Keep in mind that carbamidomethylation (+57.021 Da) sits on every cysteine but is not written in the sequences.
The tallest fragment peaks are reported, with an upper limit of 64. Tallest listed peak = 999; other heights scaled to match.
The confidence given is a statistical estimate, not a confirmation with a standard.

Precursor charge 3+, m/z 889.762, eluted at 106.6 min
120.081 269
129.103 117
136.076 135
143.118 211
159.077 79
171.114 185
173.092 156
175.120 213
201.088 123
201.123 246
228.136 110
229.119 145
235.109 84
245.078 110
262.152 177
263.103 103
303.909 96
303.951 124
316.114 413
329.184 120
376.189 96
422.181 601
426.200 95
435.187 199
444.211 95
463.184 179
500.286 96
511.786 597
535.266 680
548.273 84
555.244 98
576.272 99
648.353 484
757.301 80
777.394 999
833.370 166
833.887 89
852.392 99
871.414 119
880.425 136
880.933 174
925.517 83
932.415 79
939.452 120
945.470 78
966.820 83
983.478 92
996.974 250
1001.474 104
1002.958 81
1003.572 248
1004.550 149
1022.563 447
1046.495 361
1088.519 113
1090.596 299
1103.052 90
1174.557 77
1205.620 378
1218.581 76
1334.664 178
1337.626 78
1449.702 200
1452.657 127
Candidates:
* AEDFIVDVINVDYGMEDKNPIDR (high, 99%)
PTMs: none; Elemental formula: C116H179N29O41S; Theoretical neutral mass: 2666.2534 Da; Explained intensity: 30%; Precursor neutral mass: 2666.264 Da
Identified fragments: imm. F = 120.081; imm. Y = 136.076; a2 = 173.092; y1 = 175.120; b2 = 201.088; b3 = 316.114; int(DFI) = 376.189; a4 = 435.187; b4 = 463.184; y4 = 500.286; a5 = 548.273; b5 = 576.272; y14 2+ = 833.370; b8-H2O = 871.414; y15-H2O 2+ = 880.933; y16 2+ = 939.452; y17 2+ = 996.974; y18 2+ = 1046.495; y19 2+ = 1103.052; y10 = 1174.557; y11 = 1337.626; y12 = 1452.657
Another precursor seems to contribute: GLGTDEDSLIEIICSR, charge 2, m/z 889.44; its peaks: b2 = 171.114; b3 = 228.136; y2 = 262.152; b4 = 329.184; y3 = 422.181; b5 = 444.211; y4 = 535.266; y5 = 648.353; y6 = 777.394; y9 = 1090.596; y10 = 1205.620; y11 = 1334.664; y12 = 1449.702

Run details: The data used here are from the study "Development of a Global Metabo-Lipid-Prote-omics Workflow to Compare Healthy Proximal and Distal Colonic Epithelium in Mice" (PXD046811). Origin (species): Mus musculus. Sample conditions: genotype: wild type; health: healthy. Digestion of the proteins employed trypsin. Acquisition: HCD on Q Exactive HF-X.